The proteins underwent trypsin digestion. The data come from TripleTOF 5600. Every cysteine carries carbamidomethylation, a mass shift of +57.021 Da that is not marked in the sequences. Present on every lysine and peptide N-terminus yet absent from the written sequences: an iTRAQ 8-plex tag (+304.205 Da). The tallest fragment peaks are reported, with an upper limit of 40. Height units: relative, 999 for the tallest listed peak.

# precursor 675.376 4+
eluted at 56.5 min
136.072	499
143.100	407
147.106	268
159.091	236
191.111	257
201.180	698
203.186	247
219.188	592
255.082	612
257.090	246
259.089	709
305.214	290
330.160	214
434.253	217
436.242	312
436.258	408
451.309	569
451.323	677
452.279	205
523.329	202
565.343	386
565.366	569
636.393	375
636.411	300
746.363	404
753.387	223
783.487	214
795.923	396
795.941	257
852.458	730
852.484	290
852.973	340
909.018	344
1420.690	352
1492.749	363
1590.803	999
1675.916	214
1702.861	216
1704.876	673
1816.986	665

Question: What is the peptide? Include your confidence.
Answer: MLNEDELRDAVLLVFANK (99%)

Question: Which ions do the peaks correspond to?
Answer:
1590.803 b11
852.458 b12^2
451.323 y1
1816.986 b13
565.366 y2
436.258 b1
746.363 b10^2
795.923 b11^2
636.393 y3
1420.690 b9
305.214 whole tag
783.487 y4

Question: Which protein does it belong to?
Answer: ADP-ribosylation factor (Ahy_A09g045191, A0A445BLT5), residues 110 to 127 (shared; other genes: 1).

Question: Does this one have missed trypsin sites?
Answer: Missed cleavages: 1; C-terminal to R8.